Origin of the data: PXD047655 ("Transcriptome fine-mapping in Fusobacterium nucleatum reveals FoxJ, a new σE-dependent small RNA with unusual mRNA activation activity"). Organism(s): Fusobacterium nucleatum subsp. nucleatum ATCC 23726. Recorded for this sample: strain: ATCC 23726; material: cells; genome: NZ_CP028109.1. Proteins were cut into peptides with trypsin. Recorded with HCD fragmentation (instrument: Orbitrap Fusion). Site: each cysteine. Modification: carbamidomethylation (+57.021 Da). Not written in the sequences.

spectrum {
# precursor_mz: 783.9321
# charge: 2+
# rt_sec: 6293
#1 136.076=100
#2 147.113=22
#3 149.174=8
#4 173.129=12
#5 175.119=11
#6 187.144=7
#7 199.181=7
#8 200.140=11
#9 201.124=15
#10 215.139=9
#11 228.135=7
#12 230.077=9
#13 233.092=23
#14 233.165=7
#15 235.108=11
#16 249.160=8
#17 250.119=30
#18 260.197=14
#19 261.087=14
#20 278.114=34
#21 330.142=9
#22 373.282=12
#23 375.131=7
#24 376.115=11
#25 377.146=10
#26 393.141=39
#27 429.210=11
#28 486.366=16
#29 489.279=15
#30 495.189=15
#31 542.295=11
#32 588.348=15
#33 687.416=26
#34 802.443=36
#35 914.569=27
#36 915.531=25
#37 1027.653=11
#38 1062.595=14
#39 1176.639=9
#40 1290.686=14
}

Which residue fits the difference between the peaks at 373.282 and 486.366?
The residue matching the gap of 113.084 is leucine or isoleucine (L/I), residue mass 113.084.

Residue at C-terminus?
Lysine, K.

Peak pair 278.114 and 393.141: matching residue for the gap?
Spacing 115.027 -> aspartate (D), residue mass 115.027.

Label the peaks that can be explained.
147.113 y1
260.197 y2
373.282 y3
486.366 y4
914.569 y8
1027.653 y9
278.114 b2
393.141 b3
261.087 b2-NH3
375.131 b3-H2O
376.115 b3-NH3
250.119 a2
173.129 internal IS-CO
200.140 internal QV-CO
201.124 internal IS
228.135 internal QV
230.077 internal ND
330.142 internal SNQ
377.146 internal NDF
429.210 internal SNQV
136.076 imm Y

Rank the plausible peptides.
YNDFISNQVLLLK
Est. probability: 99%
Apparently also in the isolation window: NYNNFLDVVSLNR (2+, m/z 784.40): y1 175.119, y4 489.279, y5 588.348, y6 687.416, y7 802.443, y8 915.531, y9 1062.595, y10 1176.639, y11 1290.686